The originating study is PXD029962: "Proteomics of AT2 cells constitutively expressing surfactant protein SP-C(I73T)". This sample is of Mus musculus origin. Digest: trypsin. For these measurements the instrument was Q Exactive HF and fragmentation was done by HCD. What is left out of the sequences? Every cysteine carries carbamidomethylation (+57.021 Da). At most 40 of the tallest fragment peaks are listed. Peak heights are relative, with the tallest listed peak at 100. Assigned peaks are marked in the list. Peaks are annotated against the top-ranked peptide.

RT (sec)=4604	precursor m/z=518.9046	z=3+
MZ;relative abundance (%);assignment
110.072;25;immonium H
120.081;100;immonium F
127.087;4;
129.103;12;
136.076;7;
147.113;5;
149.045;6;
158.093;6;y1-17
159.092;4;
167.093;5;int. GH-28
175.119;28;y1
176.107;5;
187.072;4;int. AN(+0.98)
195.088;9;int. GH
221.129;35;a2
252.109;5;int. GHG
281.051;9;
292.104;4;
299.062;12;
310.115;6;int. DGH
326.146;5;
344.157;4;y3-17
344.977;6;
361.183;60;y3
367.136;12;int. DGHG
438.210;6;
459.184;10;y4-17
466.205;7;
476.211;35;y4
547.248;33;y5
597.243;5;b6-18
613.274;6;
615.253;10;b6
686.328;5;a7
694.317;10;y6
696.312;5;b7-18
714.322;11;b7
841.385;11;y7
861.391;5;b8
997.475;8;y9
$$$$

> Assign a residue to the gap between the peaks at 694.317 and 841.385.
Difference 147.068, in line with phenylalanine (F) (residue mass 147.068).

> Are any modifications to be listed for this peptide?
Yes, the peptide bears deamidation on N11.

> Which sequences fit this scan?
TFDGHGVFFAN(+0.98)GER - almost certain